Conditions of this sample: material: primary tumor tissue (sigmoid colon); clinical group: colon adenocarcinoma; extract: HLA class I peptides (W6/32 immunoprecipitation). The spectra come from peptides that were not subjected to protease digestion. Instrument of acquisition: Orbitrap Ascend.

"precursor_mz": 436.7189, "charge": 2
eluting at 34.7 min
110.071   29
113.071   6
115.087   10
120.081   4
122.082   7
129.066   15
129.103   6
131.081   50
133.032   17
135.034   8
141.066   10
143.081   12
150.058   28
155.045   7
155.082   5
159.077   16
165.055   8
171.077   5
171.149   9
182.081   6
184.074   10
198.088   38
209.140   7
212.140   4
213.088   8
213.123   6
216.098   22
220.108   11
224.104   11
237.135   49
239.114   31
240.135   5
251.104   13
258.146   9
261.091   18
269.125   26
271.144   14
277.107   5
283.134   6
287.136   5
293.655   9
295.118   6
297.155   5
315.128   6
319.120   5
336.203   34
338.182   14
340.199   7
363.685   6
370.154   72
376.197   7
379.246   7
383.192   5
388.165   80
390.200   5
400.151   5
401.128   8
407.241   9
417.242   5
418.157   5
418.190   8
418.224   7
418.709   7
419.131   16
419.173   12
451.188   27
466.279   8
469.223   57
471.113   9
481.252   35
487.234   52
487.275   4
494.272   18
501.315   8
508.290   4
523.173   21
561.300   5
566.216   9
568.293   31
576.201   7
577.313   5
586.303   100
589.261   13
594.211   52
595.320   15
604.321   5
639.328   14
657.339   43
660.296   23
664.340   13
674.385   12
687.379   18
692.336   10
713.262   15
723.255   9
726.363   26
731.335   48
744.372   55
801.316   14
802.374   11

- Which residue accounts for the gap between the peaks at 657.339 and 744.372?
  They sit 87.033 apart, and that matches serine (S) (residue mass 87.032).

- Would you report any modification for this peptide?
  The answer is no.

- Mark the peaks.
  150.058 → y1 +M
251.104 → y2 +T
388.165 → y3 +H
487.234 → y4 +V
586.303 → y5 +V
293.655 → y5^2
657.339 → y6 +A
744.372 → y7 +S
129.066 → b2 +GA
216.098 → b3 +S
287.136 → b4 +A
370.154 → y3-H2O
469.223 → y4-H2O
568.293 → y5-H2O
639.328 → y6-H2O
726.363 → y7-H2O
363.685 → y7-H2O^2
198.088 → b3-H2O
269.125 → b4-H2O
604.321 → b7-H2O
131.081 → int(AS-CO)
141.066 → int(AS-H2O)
159.077 → int(AS)
209.140 → int(VH-CO)
237.135 → int(VH)
239.114 → int(HT)
240.135 → int(SAV-H2O)
258.146 → int(SAV)
336.203 → int(VVH)
338.182 → int(VHT)
407.241 → int(AVVH)
110.071 → Imm-H

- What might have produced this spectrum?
  GASAVVHTM, probability 99%

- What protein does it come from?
  Probable E3 ubiquitin-protein ligase HERC1 (HERC1, Q15751), residues 273 to 281.

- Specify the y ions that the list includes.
  y1, y2, y3, y4, y5, y6 and y7.

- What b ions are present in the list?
  b2, b3 and b4.

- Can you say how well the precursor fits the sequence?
  With a calculated m/z of 436.7184, the error comes to +1.2 ppm.